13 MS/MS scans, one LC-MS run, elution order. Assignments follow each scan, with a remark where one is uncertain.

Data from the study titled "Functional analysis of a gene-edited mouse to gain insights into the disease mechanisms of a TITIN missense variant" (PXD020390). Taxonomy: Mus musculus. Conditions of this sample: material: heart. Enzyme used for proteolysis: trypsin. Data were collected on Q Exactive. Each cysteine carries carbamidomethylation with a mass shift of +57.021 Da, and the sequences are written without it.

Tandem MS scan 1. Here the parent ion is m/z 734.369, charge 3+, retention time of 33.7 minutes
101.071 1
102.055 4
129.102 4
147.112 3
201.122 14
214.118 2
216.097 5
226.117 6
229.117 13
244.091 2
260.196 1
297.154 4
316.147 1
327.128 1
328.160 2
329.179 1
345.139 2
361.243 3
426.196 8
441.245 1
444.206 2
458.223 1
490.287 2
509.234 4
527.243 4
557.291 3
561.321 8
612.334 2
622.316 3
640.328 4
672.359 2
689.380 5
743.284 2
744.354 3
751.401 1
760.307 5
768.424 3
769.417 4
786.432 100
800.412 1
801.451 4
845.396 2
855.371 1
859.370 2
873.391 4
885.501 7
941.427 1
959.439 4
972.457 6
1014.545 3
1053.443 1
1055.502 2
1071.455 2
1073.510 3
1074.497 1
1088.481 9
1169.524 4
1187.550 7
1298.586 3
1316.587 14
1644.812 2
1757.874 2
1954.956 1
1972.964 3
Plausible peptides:
#1 VESQLKDGDTNEVPQAETLK [firm, 99%]
Fragment annotation: y7 at 786.432, a2 at 201.122, b12 at 1316.587, b2 at 229.117, b4-H2O at 426.196, y5 at 561.321, y8 at 885.501, b11 at 1187.550, int. PQ at 226.117, b9 at 972.457, int. SQ at 216.097, y6 at 689.380, y1-H2O at 129.102, int. PQAETL at 640.328, int. PQAET at 527.243, imm. E at 102.055, int. PQA at 297.154, y18 at 1972.964, b10 at 1073.510, b5 at 557.291, y3 at 361.243, y7-H2O at 768.424, y1 at 147.112, b12-H2O at 1298.586, y9 at 1014.545, b4 at 444.206, y6-NH3 at 672.359, y4 at 490.287, y15 at 1644.812, int. NE at 244.091, y16 at 1757.874, int. ESQ at 345.139, b10-H2O at 1055.502, b7 at 800.412, y18-H2O at 1954.956, int. ESQ-H2O at 327.128, int. ESQL at 458.223, imm. Q at 101.071, int. SQL at 329.179, b3 at 316.147, y2 at 260.196

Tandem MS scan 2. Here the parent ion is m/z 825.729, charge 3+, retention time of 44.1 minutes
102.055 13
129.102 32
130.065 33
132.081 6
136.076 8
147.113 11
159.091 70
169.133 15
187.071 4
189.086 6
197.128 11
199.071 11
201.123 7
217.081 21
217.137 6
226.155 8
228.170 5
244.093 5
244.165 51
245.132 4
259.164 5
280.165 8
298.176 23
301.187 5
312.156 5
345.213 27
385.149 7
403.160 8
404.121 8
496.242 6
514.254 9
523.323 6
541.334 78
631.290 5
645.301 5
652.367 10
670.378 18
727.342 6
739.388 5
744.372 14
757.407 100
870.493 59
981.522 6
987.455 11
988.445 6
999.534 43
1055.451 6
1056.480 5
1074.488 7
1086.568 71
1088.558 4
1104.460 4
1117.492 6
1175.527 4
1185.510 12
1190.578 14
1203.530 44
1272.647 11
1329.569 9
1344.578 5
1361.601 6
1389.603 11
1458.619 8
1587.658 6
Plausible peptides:
#1 VKCENLGGESEWSEISEPVTPK [firm, 99%]
Fragment annotation: y7 at 757.407, y5 at 541.334, y10 at 1086.568, imm. W at 159.091, y8 at 870.493, y2 at 244.165, b11 at 1203.530, y9 at 999.534, y1-H2O at 129.102, y3 at 345.213, int. PVT at 298.176, int. ES at 217.081, y6 at 670.378, int. PV-CO at 169.133, b6 at 744.372, imm. E at 102.055, b11-H2O at 1185.510, b12 at 1389.603, int. PV at 197.128, int. ES-H2O at 199.071, y1 at 147.113, y11 at 1272.647, b9 at 987.455, y6-H2O at 652.367, b13-H2O at 1458.619, y2-H2O at 226.155, int. CEN at 404.121, int. SEW at 403.160, int. PVT-H2O at 280.165, int. IS at 201.123, b10 at 1074.488, int. SEW-H2O at 385.149, y5-H2O at 523.323, b6-NH3 at 727.342, y9-H2O at 981.522, int. ES-CO at 189.086, b14-H2O at 1587.658, b5 at 631.290, b2 at 228.170, b10-H2O at 1056.480, int. EN at 244.093, int. GE at 187.071, a11 at 1175.527

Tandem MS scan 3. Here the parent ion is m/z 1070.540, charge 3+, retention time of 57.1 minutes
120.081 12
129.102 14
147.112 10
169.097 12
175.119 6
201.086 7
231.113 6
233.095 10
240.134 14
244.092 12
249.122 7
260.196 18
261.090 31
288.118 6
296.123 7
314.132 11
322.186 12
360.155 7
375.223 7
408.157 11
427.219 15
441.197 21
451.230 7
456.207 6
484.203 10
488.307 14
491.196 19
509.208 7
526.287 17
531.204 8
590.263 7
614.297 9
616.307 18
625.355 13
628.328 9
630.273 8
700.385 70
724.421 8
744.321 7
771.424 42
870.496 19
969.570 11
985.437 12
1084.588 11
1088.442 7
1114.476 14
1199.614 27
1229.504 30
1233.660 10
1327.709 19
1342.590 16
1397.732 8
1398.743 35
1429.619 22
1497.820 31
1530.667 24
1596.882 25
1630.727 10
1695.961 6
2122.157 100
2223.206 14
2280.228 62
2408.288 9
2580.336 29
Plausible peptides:
#1 VSAENENGEGTPSEIVVVAKDDVVAPDLDLK [firm, 99%]
Fragment annotation: y20 at 2122.157, y6 at 700.385, y22 at 2280.228, y7 at 771.424, y13 at 1398.743, y14 at 1497.820, y25 at 2580.336, y11 at 1199.614, y15 at 1596.882, int. PDLD at 441.197, y12 at 1327.709, y8 at 870.496, y2 at 260.196, int. PSEIV at 526.287, int. PSEI at 427.219, y4 at 488.307, y21 at 2223.206, y1-H2O at 129.102, b3-H2O at 240.134, int. PSEIVV at 625.355, int. EN at 244.092, b2-H2O at 169.097, int. PSE at 314.132, y10 at 1084.588, y24 2+ at 1233.660, y1 at 147.112, b5-NH3 at 484.203, b6 at 630.273, int. AE at 201.086, b7 at 744.321, int. PSE-H2O at 296.123, y3 at 375.223, b11 at 1088.442, int. SAE at 288.118, y16 at 1695.961
Looks chimeric with: MEFTVTSLDENQEYEFR [z=2] - y1 at 175.119, b2 at 261.090, y2 at 322.186, b3 at 408.157, y3 at 451.230, b4 at 509.208, y7 at 985.437, y8 at 1114.476, y9 at 1229.504, y10 at 1342.590, y11 at 1429.619, y12 at 1530.667

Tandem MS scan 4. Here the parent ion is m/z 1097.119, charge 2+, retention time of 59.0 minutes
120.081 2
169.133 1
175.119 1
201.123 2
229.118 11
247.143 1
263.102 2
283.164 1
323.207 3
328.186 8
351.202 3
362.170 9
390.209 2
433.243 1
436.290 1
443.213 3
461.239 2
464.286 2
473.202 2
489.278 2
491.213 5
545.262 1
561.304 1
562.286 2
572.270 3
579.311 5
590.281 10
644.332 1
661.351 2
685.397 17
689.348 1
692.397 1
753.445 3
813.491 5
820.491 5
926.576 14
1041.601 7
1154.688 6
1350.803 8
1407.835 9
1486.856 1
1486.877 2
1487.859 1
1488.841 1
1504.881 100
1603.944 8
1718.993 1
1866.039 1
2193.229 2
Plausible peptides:
#1 VEVFDVPGPVLDLKPVVTNR [firm, 99%]
Fragment annotation: y14 at 1504.881, y6 at 685.397, y8 at 926.576, b2 at 229.118, b5 at 590.281, y13 at 1407.835, int. VFD at 362.170, y15 at 1603.944, y12 at 1350.803, b3 at 328.186, y9 at 1041.601, y10 at 1154.688, y7 at 813.491, int. PGPVLD at 579.311, int. EVFD at 491.213, b5-H2O at 572.270, int. VPGP at 351.202, a2 at 201.123, int. PGPVL at 464.286, prec at 2193.229, int. VFDV at 461.239, a5 at 562.286, y3 at 390.209, imm. F at 120.081, int. FD at 263.102, y14-H2O at 1486.877, a6 at 661.351, y4 at 489.278, b6 at 689.348, y14-NH3 at 1487.859, y17 at 1866.039, int. VF at 247.143, y1 at 175.119

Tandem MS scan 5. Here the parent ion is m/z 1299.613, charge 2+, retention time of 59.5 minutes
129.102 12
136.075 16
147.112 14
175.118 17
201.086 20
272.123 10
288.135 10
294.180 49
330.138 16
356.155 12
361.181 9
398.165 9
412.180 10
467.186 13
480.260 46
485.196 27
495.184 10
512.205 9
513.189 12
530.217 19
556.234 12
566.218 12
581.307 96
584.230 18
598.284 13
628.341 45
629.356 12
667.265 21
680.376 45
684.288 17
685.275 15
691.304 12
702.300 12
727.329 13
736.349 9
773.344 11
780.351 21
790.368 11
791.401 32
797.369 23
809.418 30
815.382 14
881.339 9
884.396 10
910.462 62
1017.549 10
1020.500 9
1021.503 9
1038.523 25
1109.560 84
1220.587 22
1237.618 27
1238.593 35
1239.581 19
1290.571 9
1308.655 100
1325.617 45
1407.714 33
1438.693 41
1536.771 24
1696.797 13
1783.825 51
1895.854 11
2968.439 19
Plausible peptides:
#1 AEAGNSATLSCEVAQAQTEVTWFK [firm, 99%]
Fragment annotation: y11 at 1308.655, y4 at 581.307, y9 at 1109.560, y7 at 910.462, y15 at 1783.825, y2 at 294.180, y3 at 480.260, y5 at 680.376, y12 at 1407.714, y6-H2O at 791.401, y6 at 809.418, y10 at 1237.618, y8 at 1038.523, y13 at 1536.771, b9-H2O at 797.369, y10-NH3 at 1220.587, b2 at 201.086, b6 at 530.217, b7-NH3 at 584.230, b8-H2O at 684.288, int. AGNS at 330.138, b8-NH3 at 685.275, b9 at 815.382, y1 at 147.112, y14 at 1696.797, b6-NH3 at 513.189, y1-H2O at 129.102, b8 at 702.300, b3 at 272.123, int. TW at 288.135, y8-NH3 at 1021.503, b13 at 1290.571, b6-H2O at 512.205

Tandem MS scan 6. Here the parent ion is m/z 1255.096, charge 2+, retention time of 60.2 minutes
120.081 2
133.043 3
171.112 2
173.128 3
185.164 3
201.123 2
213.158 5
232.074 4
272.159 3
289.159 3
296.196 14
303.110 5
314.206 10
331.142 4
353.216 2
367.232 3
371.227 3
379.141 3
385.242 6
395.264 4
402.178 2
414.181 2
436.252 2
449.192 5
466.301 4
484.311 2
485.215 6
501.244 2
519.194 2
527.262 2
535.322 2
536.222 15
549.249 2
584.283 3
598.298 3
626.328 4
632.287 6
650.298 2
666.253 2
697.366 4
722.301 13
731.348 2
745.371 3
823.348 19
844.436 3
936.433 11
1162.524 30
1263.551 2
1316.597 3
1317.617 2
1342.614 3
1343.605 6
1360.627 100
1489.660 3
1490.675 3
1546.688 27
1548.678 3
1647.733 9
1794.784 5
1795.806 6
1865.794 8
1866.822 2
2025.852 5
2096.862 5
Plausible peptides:
#1 VLTVACAFTGEPTPEITWSCGGR [firm, 98%]
Fragment annotation: y12 at 1360.627, y10 at 1162.524, y14 at 1546.688, y7 at 823.348, y5 at 536.222, b3-H2O at 296.196, y6 at 722.301, y8 at 936.433, b3 at 314.206, y15 at 1647.733, y12-NH3 at 1343.605, y11 2+ at 632.287, int. LTVA at 385.242, b2 at 213.158, y16 at 1794.784, y18 at 2025.852, y4 at 449.192, int. ACA at 303.110, b4-H2O at 395.264, int. VAC at 331.142, b6-H2O at 626.328, int. AC at 232.074, b5-H2O at 466.301, b7-H2O at 697.366, y3 at 289.159, int. TVA at 272.159, y13 isotope at 1490.675, a2 at 185.164, y13 at 1489.660, b8-H2O at 844.436, int. CAF at 379.141, imm. C(cam) at 133.043, y12-H2O at 1342.614, int. TV-CO at 173.128, int. TV at 201.123, imm. F at 120.081, int. VA at 171.112, int. VACA at 402.178, b5 at 484.311, y5-NH3 at 519.194

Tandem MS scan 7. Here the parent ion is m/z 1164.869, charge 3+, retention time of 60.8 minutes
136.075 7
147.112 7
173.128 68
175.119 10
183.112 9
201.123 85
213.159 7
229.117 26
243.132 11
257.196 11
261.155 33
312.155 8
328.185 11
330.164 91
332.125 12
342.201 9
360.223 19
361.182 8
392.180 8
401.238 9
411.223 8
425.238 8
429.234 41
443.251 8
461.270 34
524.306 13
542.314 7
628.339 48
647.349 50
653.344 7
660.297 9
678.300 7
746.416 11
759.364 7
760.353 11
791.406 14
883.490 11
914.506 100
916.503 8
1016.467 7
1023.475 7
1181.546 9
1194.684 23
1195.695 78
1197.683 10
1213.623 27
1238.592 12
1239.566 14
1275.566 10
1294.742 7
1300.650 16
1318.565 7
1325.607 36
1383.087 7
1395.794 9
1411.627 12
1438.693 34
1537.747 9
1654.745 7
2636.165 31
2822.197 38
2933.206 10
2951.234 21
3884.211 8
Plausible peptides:
#1 TVEVLEGESCSFECVLSHESPSDPAVWTVGGK [firm, 99%]
Fragment annotation: y9 at 914.506, b3 at 330.164, b2 at 201.123, a2 at 173.128, y6 at 647.349, b4 at 429.234, y5 at 461.270, y3 at 261.155, y24 at 2636.165, y12 at 1213.623, int. VE at 229.117, y4 at 360.223, y13 at 1300.650, b5-H2O at 524.306, y26 2+ at 1411.627, int. LE at 243.132, int. VEV at 328.185, y7 at 746.416, b2-H2O at 183.112, a4 at 401.238, int. EVL at 342.201, b4-H2O at 411.223, b3-H2O at 312.155, b6-H2O at 653.344, b5 at 542.314, y1 at 147.112, int. VL at 213.159

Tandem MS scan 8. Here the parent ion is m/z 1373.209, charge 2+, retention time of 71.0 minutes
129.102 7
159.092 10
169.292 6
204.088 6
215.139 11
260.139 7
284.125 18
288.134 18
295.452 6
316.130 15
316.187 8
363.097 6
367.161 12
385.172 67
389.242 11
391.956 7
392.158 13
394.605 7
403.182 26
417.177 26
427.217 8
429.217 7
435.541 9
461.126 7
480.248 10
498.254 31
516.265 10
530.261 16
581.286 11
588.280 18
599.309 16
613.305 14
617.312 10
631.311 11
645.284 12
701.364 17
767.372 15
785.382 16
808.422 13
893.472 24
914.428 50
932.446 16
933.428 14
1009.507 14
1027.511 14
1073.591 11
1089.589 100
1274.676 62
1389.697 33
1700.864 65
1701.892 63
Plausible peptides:
#1 DSVTITWEIPTIDGGAPVNNYIIEK [good, 90%]
Fragment annotation: y9 at 1089.589, b4-H2O at 385.172, y16 at 1700.864, y12 at 1274.676, b8-H2O at 914.428, y13 at 1389.697, b5-H2O at 498.254, b4 at 403.182, int. TWE at 417.177, y7 at 893.472, int. PVNNY at 588.280, b3-H2O at 284.125, int. TW at 288.134, int. PVNNYI at 701.364, b6-H2O at 599.309, b8 at 932.446, int. ITWE at 530.261, b7-H2O at 785.382, int. WE at 316.130, b9-H2O at 1027.511, int. NNY at 392.158, y3 at 389.242, int. TI at 215.139, b6 at 617.312, imm. W at 159.092, b5 at 516.265, int. TIT at 316.187, int. PTID at 427.217, int. TW-CO at 260.139, y1-H2O at 129.102

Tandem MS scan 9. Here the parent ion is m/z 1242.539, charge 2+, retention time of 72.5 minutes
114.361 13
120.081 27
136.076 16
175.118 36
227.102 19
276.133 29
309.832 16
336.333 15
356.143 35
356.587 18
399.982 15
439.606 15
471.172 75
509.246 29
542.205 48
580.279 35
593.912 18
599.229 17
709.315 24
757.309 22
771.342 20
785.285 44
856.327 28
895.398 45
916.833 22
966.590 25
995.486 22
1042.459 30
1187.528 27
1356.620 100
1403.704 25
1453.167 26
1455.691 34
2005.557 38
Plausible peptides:
#1 [+42.0106]-MAPEEDAGGEVLGGSFWEAGNYR [good, 90%]
Fragment annotation: y12 at 1356.620, int. PEED at 471.172, int. PEEDA at 542.205, y7 at 895.398, y1 at 175.118, int. PEE at 356.143, y5 at 580.279, y13 at 1455.691, y8 at 1042.459, y4 at 509.246, imm. F at 120.081, y6 at 709.315, int. PEEDAG at 599.229, imm. Y at 136.076

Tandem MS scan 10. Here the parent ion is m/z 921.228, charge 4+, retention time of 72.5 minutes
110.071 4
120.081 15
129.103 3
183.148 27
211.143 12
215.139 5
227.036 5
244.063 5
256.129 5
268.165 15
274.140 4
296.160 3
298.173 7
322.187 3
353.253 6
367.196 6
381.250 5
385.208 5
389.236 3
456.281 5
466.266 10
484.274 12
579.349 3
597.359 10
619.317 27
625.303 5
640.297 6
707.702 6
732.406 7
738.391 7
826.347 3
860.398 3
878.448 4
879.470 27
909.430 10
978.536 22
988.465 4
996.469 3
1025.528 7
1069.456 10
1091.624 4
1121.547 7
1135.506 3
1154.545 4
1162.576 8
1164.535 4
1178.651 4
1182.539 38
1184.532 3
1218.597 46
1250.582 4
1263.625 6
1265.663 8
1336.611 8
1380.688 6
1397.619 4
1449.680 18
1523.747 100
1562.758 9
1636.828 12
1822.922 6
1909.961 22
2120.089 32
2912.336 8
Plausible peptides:
#1 GEEEPFHSVGLPIGLPLSSVIPYTHFDVQFLEK [good, 90%]
Fragment annotation: y12 at 1523.747, b11 at 1182.539, y18 at 2120.089, int. LP-CO at 183.148, y16 at 1909.961, b14 at 1449.680, int. GLP at 268.165, imm. F at 120.081, int. LP at 211.143, y13 at 1636.828, int. PLSSV at 484.274, b10 at 1069.456, int. PLSSVI at 597.359, b15 at 1562.758, y9 at 1162.576, y8 at 1025.528, int. PLS at 298.173, y10 at 1263.625, b12 2+ at 640.297, y15 at 1822.922, int. GLPI at 381.250, int. PLSS at 385.208, int. PFHSVG at 625.303, int. SSV-H2O at 256.129, b11-H2O at 1164.535, a11 at 1154.545, imm. H at 110.071, y7 at 878.448, int. SSV at 274.140, y1-H2O at 129.103, b7 at 826.347, y3 at 389.236

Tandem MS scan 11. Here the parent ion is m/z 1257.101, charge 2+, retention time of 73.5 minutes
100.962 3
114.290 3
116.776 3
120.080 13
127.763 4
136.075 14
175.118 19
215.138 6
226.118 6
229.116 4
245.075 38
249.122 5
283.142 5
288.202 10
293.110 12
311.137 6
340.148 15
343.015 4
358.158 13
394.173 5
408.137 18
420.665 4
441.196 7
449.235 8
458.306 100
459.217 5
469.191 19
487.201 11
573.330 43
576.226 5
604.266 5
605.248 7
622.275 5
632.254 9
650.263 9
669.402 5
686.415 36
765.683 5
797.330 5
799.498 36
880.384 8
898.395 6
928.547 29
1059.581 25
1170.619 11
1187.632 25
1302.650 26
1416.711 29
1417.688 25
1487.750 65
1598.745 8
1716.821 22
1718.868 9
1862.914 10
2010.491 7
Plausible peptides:
#1 ELDEYFTQANDQMEIIDGLIR [firm, 99%]
Fragment annotation: y4 at 458.306, y13 at 1487.750, y5 at 573.330, int. DE at 245.075, y6 at 686.415, y7 at 799.498, y8 at 928.547, y12 at 1416.711, y9 at 1059.581, y10 at 1187.632, y1 at 175.118, b4-H2O at 469.191, int. DEY at 408.137, b3-H2O at 340.148, imm. Y at 136.075, b3 at 358.158, imm. F at 120.080, int. EY at 293.110, b4 at 487.201, y10-NH3 at 1170.619, y2 at 288.202, b5 at 650.263, b5-H2O at 632.254, a2 at 215.138, int. YF at 311.137, int. FT at 249.122, int. YF-CO at 283.142, b6 at 797.330, int. LD at 229.116

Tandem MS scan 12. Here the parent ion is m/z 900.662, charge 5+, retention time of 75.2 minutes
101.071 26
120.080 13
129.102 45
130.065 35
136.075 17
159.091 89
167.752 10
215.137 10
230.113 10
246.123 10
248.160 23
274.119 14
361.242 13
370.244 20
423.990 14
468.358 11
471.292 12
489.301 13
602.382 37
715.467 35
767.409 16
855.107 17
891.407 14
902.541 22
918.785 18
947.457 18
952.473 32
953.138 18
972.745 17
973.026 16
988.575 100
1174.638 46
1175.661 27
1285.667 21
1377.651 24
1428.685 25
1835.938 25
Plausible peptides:
#1 LKQESDQLVLNQHPASDKIEAYMDTLQTQWSWILQITK [good, 90%]
Fragment annotation: y8 at 988.575, imm. W at 159.091, y1-H2O at 129.102, y5 at 602.382, y6 at 715.467, b17 2+ at 952.473, imm. Q at 101.071, y31 2+ at 1835.938, b24 2+ at 1377.651, y2 at 248.160, b3 at 370.244, b24 3+ at 918.785, imm. Y at 136.075, b13 2+ at 767.409, int. WS at 274.119, y3 at 361.242, y4 at 489.301, y4-H2O at 471.292, int. QT at 230.113, int. WS-CO at 246.123, int. TL at 215.137

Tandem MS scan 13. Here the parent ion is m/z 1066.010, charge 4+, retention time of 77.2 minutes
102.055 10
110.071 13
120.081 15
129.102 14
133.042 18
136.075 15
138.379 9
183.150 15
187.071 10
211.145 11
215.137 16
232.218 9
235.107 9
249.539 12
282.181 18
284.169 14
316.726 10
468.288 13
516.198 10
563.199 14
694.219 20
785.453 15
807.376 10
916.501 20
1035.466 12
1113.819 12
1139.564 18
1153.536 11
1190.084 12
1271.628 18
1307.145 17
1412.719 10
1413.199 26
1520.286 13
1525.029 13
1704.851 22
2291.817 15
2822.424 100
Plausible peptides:
#1 DFCGTMVIEGEEAPIAYTLDDTKPDGTYAAIMGFILAHK [tentative, 60%]
Fragment annotation: y26 at 2822.424, y16 at 1704.851, y8 at 916.501, b6-H2O at 694.219, int. API at 282.181, imm. C(cam) at 133.042, int. TL at 215.137, imm. F at 120.081, imm. Y at 136.075, y7 at 785.453, y2 at 284.169, y1-H2O at 129.102, imm. H at 110.071, y4 at 468.288, int. EG at 187.071, imm. E at 102.055, a2 at 235.107